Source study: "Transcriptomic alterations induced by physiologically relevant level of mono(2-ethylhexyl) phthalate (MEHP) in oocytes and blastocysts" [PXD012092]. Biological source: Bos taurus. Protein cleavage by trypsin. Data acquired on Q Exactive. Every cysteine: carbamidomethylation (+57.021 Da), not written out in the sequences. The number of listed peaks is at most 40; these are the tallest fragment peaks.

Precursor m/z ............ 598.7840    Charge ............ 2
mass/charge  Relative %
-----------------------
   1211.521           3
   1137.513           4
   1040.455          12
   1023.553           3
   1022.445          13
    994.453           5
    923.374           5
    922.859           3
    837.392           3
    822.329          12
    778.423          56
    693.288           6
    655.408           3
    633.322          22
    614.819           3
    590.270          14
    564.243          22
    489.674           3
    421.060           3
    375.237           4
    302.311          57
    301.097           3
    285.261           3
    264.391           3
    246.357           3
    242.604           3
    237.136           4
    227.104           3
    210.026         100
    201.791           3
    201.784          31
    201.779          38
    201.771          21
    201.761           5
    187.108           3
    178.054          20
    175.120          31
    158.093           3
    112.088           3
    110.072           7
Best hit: REYDEETVR [0.99]
Formula: C49H77N15O20 | Theoretical neutral mass: 1195.5469 Da | Precursor error: +5.4 ppm | Share of listed intensity explained: 28% | Bonds covered: 6 of 8 | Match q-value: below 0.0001 | Measured neutral mass: 1195.553 Da | Stretches of unproven order: E2-D4
Peak identities: 112.09 [R-NH3 immonium], 158.09 [y1-NH3], 175.12 [y1], 375.24 [y3], 564.24 [b4], 590.27 [parent-NH3^2], 633.32 [y5], 693.29 [b5], 822.33 [b6], 923.37 [b7], 994.45 [a8], 1022.45 [b8], 1040.46 [y8]